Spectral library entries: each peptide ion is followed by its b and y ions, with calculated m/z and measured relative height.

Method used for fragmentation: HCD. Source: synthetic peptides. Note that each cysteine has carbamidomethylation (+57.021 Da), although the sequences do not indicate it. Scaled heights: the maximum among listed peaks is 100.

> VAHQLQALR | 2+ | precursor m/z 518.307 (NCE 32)
171.11 3 b(2)
175.12 9 y(1)
288.20 3 y(2)
308.17 22 b(3)
359.24 5 y(3)
364.72 1 y(6)++
433.25 100 y(7)++
436.23 7 b(4)
468.77 23 y(8)++
487.30 12 y(4)
549.31 3 b(5)
600.38 33 y(5)
677.37 2 b(6)
728.44 51 y(6)
748.41 2 b(7)
861.49 1 b(8)
865.50 11 y(7)
936.54 2 y(8)

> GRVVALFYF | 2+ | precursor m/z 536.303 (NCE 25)
166.09 29 y(1)
298.70 1 b(6)++
313.20 1 b(3)
329.15 35 y(2)
372.23 6 b(7)++
412.27 2 b(4)
453.76 3 b(8)++
476.22 2 y(3)
483.30 3 b(5)
589.30 1 y(4)
596.39 25 b(6)
743.46 100 b(7)
906.52 42 b(8)

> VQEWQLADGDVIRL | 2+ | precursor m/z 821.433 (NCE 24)
132.10 1 y(1)
228.13 100 b(2)
288.20 41 y(2)
357.18 86 b(3)
401.29 19 y(3)
500.36 15 y(4)
543.26 29 b(4)
550.31 2 y(10)++
615.38 6 y(5)
643.35 8 y(11)++
671.31 27 b(5)
672.40 37 y(6)
707.87 7 y(12)++
755.89 18 b(13)++
771.90 14 y(13)++
784.40 32 b(6)
787.43 56 y(7)
855.44 14 b(7)
858.47 92 y(8)
970.46 7 b(8)
971.55 65 y(9)
1027.48 1 b(9)
1099.61 43 y(10)
1142.51 3 b(10)
1241.58 4 b(11)
1285.69 38 y(11)
1354.66 5 b(12)
1414.73 50 y(12)
1542.79 1 y(13)

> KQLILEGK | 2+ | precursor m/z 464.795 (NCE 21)
147.11 8 y(1)
204.13 57 y(2)
257.16 6 b(2)
333.18 7 y(3)
370.24 7 b(3)
391.74 3 b(7)++
446.26 16 y(4)
483.33 7 b(4)
559.34 20 y(5)
596.41 9 b(5)
672.43 57 y(6)
725.46 44 b(6)
782.48 13 b(7)
800.49 100 y(7)

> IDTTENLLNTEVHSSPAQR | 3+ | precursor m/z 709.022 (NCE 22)
175.12 14 y(1)
229.12 45 b(2)
330.17 17 b(3)
431.21 8 b(4)
441.23 9 y(8)++
471.27 10 y(4)
505.75 5 y(9)++
556.28 17 y(10)++
558.30 8 y(5)
560.26 7 b(5)
613.30 39 y(11)++
645.33 16 y(6)
669.84 100 y(12)++
726.38 39 y(13)++
783.41 85 y(14)++
787.38 16 b(7)
847.93 49 y(15)++
898.45 43 y(16)++
948.97 66 y(17)++
1006.49 42 y(18)++

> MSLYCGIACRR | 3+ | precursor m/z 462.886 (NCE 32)
175.12 17 y(1)
219.08 6 b(2)
332.16 1 b(3)
366.70 4 y(6)++
446.72 14 y(7)++
528.25 37 y(8)++
562.29 1 y(4)
584.79 41 y(9)++
628.31 100 y(10)++
732.39 1 y(6)
892.42 1 y(7)

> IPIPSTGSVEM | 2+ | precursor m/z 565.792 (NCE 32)
150.06 100 y(1)
211.14 26 b(2)
279.10 8 y(2)
324.23 11 b(3)
421.28 9 b(4)
753.41 41 b(8)
852.48 38 b(9)
981.53 39 b(10)

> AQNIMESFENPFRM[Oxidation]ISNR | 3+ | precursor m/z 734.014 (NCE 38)
175.12 29 y(1)
200.10 100 b(2)
289.16 6 y(2)
314.15 58 b(3)
376.19 11 y(3)
427.23 6 b(4)
489.28 8 y(4)
518.77 2 y(8)++
575.79 7 y(9)++
640.31 4 y(10)++
757.36 16 y(12)++
821.89 13 y(13)++
887.41 22 y(14)++
939.48 2 y(7)
943.95 4 y(15)++
1000.97 7 y(16)++

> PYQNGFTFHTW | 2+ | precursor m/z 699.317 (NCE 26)
205.10 39 y(1)
261.12 80 b(2)
306.14 100 y(2)
389.18 76 b(3)
443.20 39 y(3)
503.22 16 b(4)
546.75 38 b(9)++
560.25 25 b(5)
569.26 12 y(9)++
590.27 25 y(4)
597.27 84 b(10)++
650.79 25 y(10)++
691.32 84 y(5)
838.39 14 y(6)
895.41 32 y(7)
1009.45 82 y(8)
1137.51 75 y(9)
1300.57 32 y(10)

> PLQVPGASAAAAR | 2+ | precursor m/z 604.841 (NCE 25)
175.12 1 y(1)
211.14 6 b(2)
246.16 1 y(2)
339.20 40 b(3)
386.21 5 y(9)++
388.23 1 y(4)
435.74 1 y(10)++
438.27 38 b(4)
459.27 1 y(5)
499.77 3 y(11)++
535.32 1 b(5)
546.30 1 y(6)
556.31 1 y(12)++
617.34 1 y(7)
663.38 1 b(7)
674.36 3 y(8)
771.41 100 y(9)
870.48 13 y(10)
998.54 9 y(11)
1034.56 1 b(12)
1111.62 1 y(12)

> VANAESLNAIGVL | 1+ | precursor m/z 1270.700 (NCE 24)
171.11 1 b(2)
285.16 1 b(3)
356.19 3 b(4)
401.28 2 y(4)
472.31 1 y(5)
485.24 7 b(5)
572.27 5 b(6)
685.35 15 b(7)
699.44 4 y(7)
786.47 4 y(8)
799.39 21 b(8)
870.43 100 b(9)
915.51 2 y(9)
983.52 93 b(10)
986.55 1 y(10)
1040.54 42 b(11)
1100.59 2 y(11)
1139.61 74 b(12)

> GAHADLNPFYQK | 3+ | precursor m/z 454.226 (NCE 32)
129.07 4 b(2)
138.09 2 y(2)++
147.11 26 y(1)
226.60 3 b(5)++
266.12 40 b(3)
275.17 21 y(2)
283.14 9 b(6)++
337.16 24 b(4)
340.16 3 b(7)++
341.68 84 y(5)++
388.69 4 b(8)++
438.23 57 y(3)
452.19 100 b(5)
565.27 63 b(6)
585.30 60 y(4)
652.33 3 y(11)++
679.32 45 b(7)
682.36 94 y(5)

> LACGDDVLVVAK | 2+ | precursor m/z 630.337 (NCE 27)
147.11 6 y(1)
185.13 23 b(2)
218.15 16 y(2)
317.22 19 y(3)
345.16 15 b(3)
402.18 1 b(4)
416.29 8 y(4)
517.21 2 b(5)
529.37 12 y(5)
538.28 100 y(10)++
573.79 13 y(11)++
628.44 6 y(6)
632.23 1 b(6)
731.30 3 b(7)
743.47 9 y(7)
844.39 3 b(8)
858.49 10 y(8)
915.51 50 y(9)
943.46 3 b(9)
1042.52 1 b(10)
1075.55 42 y(10)
1113.56 1 b(11)
1146.58 12 y(11)

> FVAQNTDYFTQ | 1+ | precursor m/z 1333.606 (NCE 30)
147.08 10 y(1)
247.14 100 b(2)
248.12 19 y(2)
318.18 48 b(3)
446.24 39 b(4)
560.28 34 b(5)
661.33 24 b(6)
776.36 61 b(7)
939.42 31 b(8)
1086.49 14 b(9)